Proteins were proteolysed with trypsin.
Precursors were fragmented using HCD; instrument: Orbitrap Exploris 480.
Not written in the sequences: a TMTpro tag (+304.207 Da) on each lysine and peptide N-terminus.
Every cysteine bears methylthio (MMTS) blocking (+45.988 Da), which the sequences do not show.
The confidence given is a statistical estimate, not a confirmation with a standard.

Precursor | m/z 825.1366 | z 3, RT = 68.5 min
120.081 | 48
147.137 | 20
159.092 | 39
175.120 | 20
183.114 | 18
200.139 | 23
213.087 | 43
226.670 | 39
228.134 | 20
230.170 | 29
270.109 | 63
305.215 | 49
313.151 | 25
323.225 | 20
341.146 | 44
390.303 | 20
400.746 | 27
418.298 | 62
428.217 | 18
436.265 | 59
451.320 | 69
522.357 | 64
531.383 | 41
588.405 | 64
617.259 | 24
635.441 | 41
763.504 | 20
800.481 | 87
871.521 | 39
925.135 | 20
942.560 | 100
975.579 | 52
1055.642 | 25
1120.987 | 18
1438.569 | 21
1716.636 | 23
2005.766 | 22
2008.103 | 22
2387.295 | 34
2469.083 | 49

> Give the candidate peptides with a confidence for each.
LLGPDAAINLTDPDGALAK (confidence 0.99)

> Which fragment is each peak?
200.139 is internal IN-CO | 213.087 is internal PD | 228.134 is internal IN | 270.109 is internal GPD | 305.215 is intact tag | 341.146 is internal GPDA | 390.303 is a1 | 418.298 is b1 | 451.320 is y1 | 522.357 is y2 | 531.383 is b2 | 588.405 is b3 | 635.441 is y3 | 763.504 is y5 | 800.481 is b5 | 871.521 is b6 | 942.560 is b7 | 975.579 is y7 | 1055.642 is b8

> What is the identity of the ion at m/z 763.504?
m/z: 763.504 | Ion: y5 | Description: the last 5 residues (GALAK), charge 1+